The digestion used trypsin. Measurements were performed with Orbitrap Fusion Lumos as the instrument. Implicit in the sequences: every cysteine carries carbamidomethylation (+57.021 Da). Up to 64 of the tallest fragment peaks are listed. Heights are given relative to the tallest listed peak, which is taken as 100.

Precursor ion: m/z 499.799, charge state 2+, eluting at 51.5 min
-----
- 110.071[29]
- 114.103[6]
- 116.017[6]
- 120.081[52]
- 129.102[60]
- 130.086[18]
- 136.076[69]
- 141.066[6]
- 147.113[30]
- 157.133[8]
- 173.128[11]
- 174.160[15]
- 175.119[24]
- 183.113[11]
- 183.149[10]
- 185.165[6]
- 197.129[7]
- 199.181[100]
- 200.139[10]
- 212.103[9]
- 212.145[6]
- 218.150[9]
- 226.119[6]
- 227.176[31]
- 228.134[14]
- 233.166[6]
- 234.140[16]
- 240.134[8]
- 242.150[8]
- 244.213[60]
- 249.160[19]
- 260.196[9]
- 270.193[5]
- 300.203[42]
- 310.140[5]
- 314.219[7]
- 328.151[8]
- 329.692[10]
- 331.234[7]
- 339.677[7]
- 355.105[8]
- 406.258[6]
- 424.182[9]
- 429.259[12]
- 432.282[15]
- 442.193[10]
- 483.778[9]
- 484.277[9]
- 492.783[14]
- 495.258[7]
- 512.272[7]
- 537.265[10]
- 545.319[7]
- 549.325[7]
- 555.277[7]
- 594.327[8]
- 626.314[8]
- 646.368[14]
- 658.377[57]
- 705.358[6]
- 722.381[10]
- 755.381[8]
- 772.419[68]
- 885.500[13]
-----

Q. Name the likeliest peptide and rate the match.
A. IINPETLAK
Confidence: firm, 99%
Runners-up: n/a

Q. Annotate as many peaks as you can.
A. 129.102 -> y1-H2O; 130.086 -> y1-NH3; 147.113 -> y1; 199.181 -> a2; 200.139 -> y2-H2O; 218.150 -> y2; 227.176 -> b2; 310.140 -> int PET-H2O; 328.151 -> int PET; 329.692 -> y6 2+; 331.234 -> y3; 432.282 -> y4; 442.193 -> int NPET; 512.272 -> int PETLA; 658.377 -> y6; 772.419 -> y7; 885.500 -> y8

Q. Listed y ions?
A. y1, y2, y3, y4, y6, y7 and y8.

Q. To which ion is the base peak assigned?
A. The ion a2 accounts for m/z 199.181: the first 2 residues (II), charge 1+, minus CO.